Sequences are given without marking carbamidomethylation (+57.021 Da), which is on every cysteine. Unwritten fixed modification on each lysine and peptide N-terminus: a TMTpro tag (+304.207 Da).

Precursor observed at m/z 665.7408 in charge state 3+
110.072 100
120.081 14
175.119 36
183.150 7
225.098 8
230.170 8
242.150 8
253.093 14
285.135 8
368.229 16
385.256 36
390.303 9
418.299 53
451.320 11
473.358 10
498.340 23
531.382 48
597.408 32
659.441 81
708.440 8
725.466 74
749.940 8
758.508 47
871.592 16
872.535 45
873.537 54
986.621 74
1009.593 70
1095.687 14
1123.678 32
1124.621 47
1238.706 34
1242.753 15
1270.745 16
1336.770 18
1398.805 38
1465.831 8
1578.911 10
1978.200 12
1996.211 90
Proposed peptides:
- IIQVLDHFQVLPLR (prob. 0.99)
Calculated monoisotopic mass: 1994.2002 Da
Mass error: +0.2 ppm
Explained intensity: 80%
Cleavages seen: 12 of 13
Species: Python bivittatus
Labelled peaks:
110.072  imm. H
120.081  imm. F
175.119  y1
225.098  internal DH-CO
242.150  internal IQ
253.093  internal DH
285.135  internal HF
368.229  y3-NH3
385.256  y3
390.303  a1
418.299  b1
498.340  y4
531.382  b2
597.408  y5
659.441  b3
708.440  y6-NH3
725.466  y6
758.508  b4
871.592  b5
872.535  y7
986.621  b6
1009.593  y8
1095.687  a7
1123.678  b7
1124.621  y9
1242.753  a8
1270.745  b8
1336.770  y11
1398.805  b9

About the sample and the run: The material is from Python bivittatus. Sample conditions: material: heart ventricle tissue; mixed: pooled feeding timepoints (TMT multiplex). Enzymatic digestion was performed using trypsin. The spectra were recorded on Q Exactive HF-X. Fragment peaks have been charge-reduced to 1+ wherever their charge could be determined.